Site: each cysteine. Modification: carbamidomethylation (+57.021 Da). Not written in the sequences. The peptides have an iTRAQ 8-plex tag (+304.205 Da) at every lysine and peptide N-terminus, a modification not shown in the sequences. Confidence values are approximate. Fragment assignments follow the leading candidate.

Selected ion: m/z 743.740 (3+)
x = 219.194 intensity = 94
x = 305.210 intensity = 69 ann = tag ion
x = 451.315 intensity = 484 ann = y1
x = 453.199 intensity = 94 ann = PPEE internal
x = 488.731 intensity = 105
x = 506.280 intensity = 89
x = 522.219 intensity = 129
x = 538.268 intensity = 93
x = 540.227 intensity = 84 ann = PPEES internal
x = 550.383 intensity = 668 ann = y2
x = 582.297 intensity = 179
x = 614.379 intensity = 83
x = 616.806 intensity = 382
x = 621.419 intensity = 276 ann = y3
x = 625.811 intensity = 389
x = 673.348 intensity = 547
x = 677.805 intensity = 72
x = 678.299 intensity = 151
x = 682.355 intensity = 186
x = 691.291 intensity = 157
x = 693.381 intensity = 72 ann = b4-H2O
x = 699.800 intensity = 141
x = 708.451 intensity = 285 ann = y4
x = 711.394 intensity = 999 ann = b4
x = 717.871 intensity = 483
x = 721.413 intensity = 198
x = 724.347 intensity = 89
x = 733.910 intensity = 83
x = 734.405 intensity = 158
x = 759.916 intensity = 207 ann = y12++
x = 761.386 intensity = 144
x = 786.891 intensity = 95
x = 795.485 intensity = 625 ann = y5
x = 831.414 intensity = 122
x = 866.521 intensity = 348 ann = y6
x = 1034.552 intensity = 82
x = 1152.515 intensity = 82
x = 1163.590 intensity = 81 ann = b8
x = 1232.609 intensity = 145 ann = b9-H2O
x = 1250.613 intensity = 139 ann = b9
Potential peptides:
  YGSVPPEESLASSAVK (prob. 99%)
Modifications: only the fixed ones
Molecular formula: C85[13C]14H161N23[15N]2O32
Calculated monoisotopic mass: 2228.2150 Da
Matched intensity: 51%
Cleavages seen: 9 of 15
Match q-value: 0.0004
Protein match: Pyruvate kinase (PK3, Q2TSW8)
Position in protein: 389-404
Protein's organism: Phaeodactylum tricornutum
Observed mass: 2228.198 Da
Stretches of unproven order: Y1-V4, P5-E8

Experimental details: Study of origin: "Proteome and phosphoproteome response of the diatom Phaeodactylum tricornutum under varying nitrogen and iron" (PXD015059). The origin of the sample is Phaeodactylum tricornutum. Experimental condition: material: cells. The protease used was trypsin. Source instrument: LTQ Orbitrap Velos.